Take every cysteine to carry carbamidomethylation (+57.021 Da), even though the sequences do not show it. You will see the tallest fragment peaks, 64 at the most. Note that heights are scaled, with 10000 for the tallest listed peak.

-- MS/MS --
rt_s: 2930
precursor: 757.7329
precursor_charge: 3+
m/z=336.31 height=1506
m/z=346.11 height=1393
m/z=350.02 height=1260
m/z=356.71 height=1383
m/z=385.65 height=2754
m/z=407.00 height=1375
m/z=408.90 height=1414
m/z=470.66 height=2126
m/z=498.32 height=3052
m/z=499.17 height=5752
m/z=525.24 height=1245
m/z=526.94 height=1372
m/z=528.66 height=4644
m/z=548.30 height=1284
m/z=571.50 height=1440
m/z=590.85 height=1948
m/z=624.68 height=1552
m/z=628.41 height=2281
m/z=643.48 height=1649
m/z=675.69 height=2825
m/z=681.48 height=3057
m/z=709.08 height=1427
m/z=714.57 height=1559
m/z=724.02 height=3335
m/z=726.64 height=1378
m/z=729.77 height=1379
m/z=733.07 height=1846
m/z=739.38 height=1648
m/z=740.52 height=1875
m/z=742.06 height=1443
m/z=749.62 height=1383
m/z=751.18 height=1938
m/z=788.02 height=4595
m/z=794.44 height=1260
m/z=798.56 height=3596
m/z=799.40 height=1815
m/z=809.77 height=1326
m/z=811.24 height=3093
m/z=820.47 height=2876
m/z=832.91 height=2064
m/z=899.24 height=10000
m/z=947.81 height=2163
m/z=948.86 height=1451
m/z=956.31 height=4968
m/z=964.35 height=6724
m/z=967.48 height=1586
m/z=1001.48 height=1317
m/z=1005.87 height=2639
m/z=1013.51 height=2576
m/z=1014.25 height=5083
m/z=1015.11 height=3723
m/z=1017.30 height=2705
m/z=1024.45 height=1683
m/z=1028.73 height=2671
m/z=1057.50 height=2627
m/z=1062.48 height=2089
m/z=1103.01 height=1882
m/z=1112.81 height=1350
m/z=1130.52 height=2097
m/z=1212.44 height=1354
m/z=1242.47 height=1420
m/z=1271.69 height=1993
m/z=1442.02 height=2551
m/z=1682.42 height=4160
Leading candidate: ITLEEIEALEADGVISGGMVPK
Match confidence: 0.90
Lower-ranked matches: n/a
Mods: none
Chemical formula: C99H167N23O35S
Explained intensity: 21%
Bonds covered: 6 of 21
Residues whose order the peaks leave open: I1-T2, L3-E10, D12-V14, S16-V20, P21-K22
Peak annotations:
y8	788.02
y12	1130.52
y20++	1028.73
b11	1212.44
b14++ +DGV	742.06
b15++ +I	798.56
b20++	1014.25
y13-NH3	1242.47
b8 or b18++	899.24

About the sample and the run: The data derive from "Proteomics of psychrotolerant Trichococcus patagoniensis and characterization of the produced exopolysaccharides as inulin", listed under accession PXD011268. The origin of the sample is Trichococcus patagoniensis. The sample: strain: DSM 18806T; material: cells; treatment: growth at 30 °C; extract: French press lysate, in-gel tryptic digest; fraction: gel slice c. The protease here was trypsin. How were the spectra acquired? On LTQ Orbitrap, using CID. MS2 resolution: low (0.5 m/z tolerance).